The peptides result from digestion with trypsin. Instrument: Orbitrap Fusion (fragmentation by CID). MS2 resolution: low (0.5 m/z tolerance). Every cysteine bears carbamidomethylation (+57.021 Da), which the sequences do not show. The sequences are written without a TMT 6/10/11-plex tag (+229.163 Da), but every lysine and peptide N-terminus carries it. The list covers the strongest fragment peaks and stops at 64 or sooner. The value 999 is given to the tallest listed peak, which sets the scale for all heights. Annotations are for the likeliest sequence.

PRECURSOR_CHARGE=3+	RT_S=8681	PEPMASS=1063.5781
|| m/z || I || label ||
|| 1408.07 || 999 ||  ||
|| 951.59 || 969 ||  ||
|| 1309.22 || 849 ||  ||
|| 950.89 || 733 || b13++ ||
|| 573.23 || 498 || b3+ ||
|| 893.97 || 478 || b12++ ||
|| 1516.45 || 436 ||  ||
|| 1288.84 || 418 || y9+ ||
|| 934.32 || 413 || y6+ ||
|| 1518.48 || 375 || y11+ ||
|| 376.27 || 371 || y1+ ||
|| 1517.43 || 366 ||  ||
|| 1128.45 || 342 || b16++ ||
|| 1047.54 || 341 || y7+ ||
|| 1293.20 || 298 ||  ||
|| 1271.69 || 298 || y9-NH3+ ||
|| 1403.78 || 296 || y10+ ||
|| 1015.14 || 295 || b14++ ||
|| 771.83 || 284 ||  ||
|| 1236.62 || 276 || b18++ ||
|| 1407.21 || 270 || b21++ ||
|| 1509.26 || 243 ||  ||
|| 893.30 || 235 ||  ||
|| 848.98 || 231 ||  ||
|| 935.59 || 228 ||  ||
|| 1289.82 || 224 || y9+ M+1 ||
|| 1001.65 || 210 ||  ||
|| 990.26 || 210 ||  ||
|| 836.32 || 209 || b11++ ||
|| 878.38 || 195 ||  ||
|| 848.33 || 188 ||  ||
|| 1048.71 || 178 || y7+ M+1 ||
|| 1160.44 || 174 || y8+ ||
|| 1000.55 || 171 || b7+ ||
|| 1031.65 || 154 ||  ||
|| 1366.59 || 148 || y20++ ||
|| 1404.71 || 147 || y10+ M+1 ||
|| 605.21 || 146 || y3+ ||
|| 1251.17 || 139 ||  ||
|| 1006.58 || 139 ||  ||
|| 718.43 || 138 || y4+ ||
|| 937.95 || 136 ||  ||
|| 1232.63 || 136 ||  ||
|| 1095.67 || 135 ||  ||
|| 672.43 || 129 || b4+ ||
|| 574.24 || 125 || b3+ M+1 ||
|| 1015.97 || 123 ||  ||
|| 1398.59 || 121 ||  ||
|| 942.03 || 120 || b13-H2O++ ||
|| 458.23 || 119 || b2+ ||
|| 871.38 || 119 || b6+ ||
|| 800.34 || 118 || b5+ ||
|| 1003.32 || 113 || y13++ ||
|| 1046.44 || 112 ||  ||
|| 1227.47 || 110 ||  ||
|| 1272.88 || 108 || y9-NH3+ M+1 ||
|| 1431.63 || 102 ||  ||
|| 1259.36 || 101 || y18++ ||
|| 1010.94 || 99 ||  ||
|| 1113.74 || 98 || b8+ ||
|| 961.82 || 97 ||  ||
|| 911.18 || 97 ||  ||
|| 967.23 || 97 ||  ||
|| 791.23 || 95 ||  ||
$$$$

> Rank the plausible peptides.
VEDVQAELAKEDDQILSELNDK
Est. probability: 99%
Lower-ranked matches: none close